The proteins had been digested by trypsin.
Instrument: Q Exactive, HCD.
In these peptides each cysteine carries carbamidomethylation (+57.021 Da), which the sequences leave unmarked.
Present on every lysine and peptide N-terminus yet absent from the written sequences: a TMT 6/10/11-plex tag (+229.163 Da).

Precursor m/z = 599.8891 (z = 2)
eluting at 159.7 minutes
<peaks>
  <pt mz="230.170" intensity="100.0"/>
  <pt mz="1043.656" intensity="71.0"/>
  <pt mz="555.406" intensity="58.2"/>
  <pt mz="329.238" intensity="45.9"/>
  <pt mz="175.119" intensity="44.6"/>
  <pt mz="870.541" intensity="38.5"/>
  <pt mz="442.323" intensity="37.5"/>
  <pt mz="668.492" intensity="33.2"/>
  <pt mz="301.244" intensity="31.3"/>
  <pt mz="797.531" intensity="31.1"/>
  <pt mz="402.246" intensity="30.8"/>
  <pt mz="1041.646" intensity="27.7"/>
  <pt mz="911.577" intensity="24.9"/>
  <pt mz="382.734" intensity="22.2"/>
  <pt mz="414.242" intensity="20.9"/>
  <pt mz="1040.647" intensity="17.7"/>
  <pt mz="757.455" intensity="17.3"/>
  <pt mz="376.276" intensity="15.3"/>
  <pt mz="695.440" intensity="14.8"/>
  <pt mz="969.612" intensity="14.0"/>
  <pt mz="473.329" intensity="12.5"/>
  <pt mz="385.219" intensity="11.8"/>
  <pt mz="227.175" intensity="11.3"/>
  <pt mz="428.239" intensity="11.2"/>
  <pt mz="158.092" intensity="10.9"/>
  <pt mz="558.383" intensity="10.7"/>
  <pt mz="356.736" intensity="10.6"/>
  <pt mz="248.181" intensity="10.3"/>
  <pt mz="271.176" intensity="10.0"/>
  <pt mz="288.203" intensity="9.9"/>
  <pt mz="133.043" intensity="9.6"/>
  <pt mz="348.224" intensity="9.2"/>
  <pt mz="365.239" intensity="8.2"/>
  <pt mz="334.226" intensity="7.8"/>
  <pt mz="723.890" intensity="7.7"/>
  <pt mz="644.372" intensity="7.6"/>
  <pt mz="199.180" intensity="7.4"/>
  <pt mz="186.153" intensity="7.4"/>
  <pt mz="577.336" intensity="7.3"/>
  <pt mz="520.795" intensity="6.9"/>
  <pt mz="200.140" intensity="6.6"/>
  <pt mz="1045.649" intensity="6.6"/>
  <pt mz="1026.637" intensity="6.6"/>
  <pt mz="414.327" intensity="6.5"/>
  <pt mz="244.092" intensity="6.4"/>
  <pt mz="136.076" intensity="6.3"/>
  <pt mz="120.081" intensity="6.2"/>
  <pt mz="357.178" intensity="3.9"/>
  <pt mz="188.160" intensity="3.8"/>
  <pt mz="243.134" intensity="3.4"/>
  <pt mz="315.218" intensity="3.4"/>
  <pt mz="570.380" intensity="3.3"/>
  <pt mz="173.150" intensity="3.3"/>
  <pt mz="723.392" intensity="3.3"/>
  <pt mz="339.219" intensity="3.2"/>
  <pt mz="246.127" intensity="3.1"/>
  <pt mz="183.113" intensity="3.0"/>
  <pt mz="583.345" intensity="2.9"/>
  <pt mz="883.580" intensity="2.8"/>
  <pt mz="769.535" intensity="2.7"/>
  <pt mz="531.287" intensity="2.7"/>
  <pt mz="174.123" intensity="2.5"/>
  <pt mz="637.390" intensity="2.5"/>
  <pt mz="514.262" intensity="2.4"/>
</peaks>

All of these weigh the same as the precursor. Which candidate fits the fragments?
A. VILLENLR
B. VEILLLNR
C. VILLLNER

Option A. How many b and y ions does each candidate match? 13 for A, 5 for B and 9 for C.

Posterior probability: 0.99
Matched peaks: y_1-NH3 (158.092) | y_1 (175.119) | int. IL-CO (199.180) | int. IL (227.175) | tag ion (230.170) | int. LE (243.134) | int. EN (244.092) | y_2-NH3 (271.176) | y_2 (288.203) | a_1 (301.244) | b_1 (329.238) | int. LEN (357.178) | y_3-NH3 (385.219) | y_3 (402.246) | a_2 (414.327) | b_2 (442.323) | y_4-NH3 (514.262) | y_4 (531.287) | b_3 (555.406) | y_5 (644.372) | b_4 (668.492) | y_6 (757.455) | a_5 (769.535) | b_5 (797.531) | y_7 (870.541) | a_6 (883.580) | b_6 (911.577)